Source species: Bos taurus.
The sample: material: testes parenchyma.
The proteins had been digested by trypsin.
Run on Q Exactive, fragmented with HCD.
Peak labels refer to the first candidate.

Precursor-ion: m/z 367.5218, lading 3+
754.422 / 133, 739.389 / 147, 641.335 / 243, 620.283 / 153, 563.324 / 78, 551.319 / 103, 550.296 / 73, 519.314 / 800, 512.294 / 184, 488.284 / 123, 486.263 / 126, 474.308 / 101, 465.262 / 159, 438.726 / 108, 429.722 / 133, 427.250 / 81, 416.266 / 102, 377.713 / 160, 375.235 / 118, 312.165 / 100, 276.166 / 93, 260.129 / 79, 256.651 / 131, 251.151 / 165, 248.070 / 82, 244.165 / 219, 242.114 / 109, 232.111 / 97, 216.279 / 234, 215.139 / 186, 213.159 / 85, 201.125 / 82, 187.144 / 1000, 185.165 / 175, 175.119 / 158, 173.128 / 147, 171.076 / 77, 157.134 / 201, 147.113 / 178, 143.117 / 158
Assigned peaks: 175.119 -> y1 +R | 276.166 -> y2 +T | 375.235 -> y3 +V | 512.294 -> y4 +H | 256.651 -> y4++ | 641.335 -> y5 +E | 754.422 -> y6 +L | 377.713 -> y6++ | 427.250 -> y7++ +V | 248.070 -> b2 +SC[+57.0215] | 312.165 -> y5-H2O++
Proposed sequence: SC[+57.0215]VLEHVTR (confidence 99%)
Modified residues: carbamidomethylation on C2
Molecular formula: C45H77N15O15S
Error: -0.8 ppm
Bond coverage: 7 of 8
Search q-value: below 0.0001
Organism: Bos taurus